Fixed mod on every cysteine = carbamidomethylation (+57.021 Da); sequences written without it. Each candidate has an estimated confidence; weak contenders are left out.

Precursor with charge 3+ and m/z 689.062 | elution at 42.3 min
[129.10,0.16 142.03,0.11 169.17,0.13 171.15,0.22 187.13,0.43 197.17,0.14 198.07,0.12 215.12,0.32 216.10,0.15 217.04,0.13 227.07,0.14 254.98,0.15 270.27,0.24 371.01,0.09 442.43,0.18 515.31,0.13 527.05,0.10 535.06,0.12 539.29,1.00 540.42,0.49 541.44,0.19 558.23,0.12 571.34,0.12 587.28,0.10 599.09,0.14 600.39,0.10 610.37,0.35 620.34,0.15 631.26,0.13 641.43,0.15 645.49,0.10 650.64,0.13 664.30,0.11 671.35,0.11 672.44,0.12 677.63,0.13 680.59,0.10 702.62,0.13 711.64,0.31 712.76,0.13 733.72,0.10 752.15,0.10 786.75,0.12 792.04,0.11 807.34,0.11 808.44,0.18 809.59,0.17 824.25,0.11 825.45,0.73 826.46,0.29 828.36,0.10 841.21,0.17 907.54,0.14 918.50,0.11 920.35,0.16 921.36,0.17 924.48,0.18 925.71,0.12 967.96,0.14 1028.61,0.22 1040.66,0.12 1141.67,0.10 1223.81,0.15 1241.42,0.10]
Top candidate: LTIDEKISQLVNTAPGIPR
Conf.: 0.99
Bonds covered: 8 of 18 | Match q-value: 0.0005 | Precursor neutral mass: 2064.164 Da
What each peak is: 187.13 -> a(2) | 197.17 -> b(2)-H2O | 215.12 -> b(2) | 270.27 -> y(5)²⁺ | 539.29 -> y(5) | 571.34 -> b(10)²⁺ | 610.37 -> y(6) | 672.44 -> a(6) | 711.64 -> y(7) | 712.76 -> y(7) 13C | 808.44 -> y(8)-NH3 | 825.45 -> y(8) | 826.46 -> y(8) 13C | 841.21 -> b(16)²⁺ | 907.54 -> y(9)-NH3 | 924.48 -> y(9) | 1028.61 -> b(9) | 1141.67 -> b(10)

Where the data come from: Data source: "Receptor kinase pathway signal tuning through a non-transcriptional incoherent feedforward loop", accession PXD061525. The specimen is from Arabidopsis thaliana. Anti-GFP immunoprecipitation of MAKR5-GFP, SDS-PAGE, in-gel trypsin digestion (5 lane slices for shotgun, or MAKR5 band for phospho analysis); nano-LC C18 on an Orbitrap Fusion, DDA top speed, HCD, ion-trap MS2. The sample: treatment: CLE45 peptide; material: seedlings; dose: 20 nM; time: 2 h treatment; extract: anti-GFP immunoprecipitate, MAKR5 gel band 60-100 kDa. Digestion: trypsin. MS instrument: Orbitrap Fusion. The fragment scans are low resolution (about ±0.5 m/z).